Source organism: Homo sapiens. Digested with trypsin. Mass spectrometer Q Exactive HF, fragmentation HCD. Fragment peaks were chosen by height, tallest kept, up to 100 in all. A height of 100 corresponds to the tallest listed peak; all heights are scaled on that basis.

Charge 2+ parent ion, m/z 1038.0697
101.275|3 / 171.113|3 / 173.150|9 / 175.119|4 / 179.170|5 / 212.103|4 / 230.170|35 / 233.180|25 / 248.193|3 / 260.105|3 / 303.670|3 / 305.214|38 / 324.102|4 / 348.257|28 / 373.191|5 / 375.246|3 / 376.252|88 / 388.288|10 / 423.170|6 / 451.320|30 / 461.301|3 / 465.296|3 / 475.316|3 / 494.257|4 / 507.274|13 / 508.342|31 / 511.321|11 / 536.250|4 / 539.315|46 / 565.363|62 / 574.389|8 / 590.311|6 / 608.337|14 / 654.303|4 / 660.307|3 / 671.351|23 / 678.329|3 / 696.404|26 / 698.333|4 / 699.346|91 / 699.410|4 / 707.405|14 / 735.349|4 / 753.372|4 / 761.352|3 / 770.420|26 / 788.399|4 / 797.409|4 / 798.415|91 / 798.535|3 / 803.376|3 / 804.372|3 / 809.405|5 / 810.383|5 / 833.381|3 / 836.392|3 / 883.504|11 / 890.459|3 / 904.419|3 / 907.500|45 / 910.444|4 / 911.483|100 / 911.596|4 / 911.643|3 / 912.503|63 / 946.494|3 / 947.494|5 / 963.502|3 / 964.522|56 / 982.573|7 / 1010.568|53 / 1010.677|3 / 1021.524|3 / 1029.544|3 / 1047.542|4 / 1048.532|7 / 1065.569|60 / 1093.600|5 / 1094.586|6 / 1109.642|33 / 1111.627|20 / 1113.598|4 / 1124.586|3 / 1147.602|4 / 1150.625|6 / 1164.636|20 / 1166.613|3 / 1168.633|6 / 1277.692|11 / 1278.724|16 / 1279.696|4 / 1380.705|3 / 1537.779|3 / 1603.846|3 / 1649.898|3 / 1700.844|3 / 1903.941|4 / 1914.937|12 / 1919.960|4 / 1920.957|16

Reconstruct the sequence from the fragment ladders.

With a charge of 2+, the precursor at m/z 1038.0697 amounts to 2074.125 Da as a neutral molecule.

Reading from the C-terminal end, the y series starts at water plus a proton (19.018):
y1 451.320: +432.302 = K(+304.21)
y2 508.342: +57.022 = G
y3 565.363: +57.021 = G
y4 696.404: +131.041 = M
y6 907.500: +211.096 = a gap consistent with N + P
y7 964.522: +57.022 = G
y8 1065.569: +101.047 = T
y9 1164.636: +99.067 = V
MH+ - last y ion: 910.50 = a gap that this step does not resolve

b ions: N-terminus first, starting mass one proton (1.007):
b1 376.252: +375.245 = A with the terminal +304.21
b2 539.315: +163.063 = Y
b3 699.346: +160.031 = C(+57.02)
b4 798.415: +99.069 = V
b6 1010.568: +212.153 = a gap consistent with L/I + V
b8 1168.633: +158.065 = a gap consistent with A + S, or G + T

Across the two ladders, b 798.415 to the complement of y 1164.636: 113.09 = L/I

Sequence with mass gaps: [TMTpro]-AYC[Carbamidomethyl]VLVTG{211.096}MGGK[TMTpro]. Leu and Ile weigh the same, so both are written L.

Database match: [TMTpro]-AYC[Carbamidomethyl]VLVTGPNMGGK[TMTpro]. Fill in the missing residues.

211.096 Da is PN, whose residues add up to 211.096.
Whole peptide: calculated 2074.120 Da, measured 2074.125.

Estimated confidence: confident, 99%
Assignments: 451.320 is y_1 | 508.342 is y_2 | 565.363 is y_3 | 696.404 is y_4 | 907.500 is y_6 | 964.522 is y_7 | 1065.569 is y_8 | 1164.636 is y_9 | 376.252 is b_1 | 539.315 is b_2 | 699.346 is b_3 | 798.415 is b_4 | 1010.568 is b_6 | 1168.633 is b_8 | 947.494 is y_7-NH3 | 1147.602 is y_9-NH3 | 1093.600 is b_7-H2O | 1150.625 is b_8-H2O | 348.257 is a_1 | 511.321 is a_2 | 671.351 is a_3 | 770.420 is a_4 | 982.573 is a_6 | 212.103 is PN internal | 260.105 is C[Carbamidomethyl]V internal | 324.102 is YC[Carbamidomethyl] internal | 373.191 is C[Carbamidomethyl]VL internal | 423.170 is YC[Carbamidomethyl]V internal | 305.214 is whole tag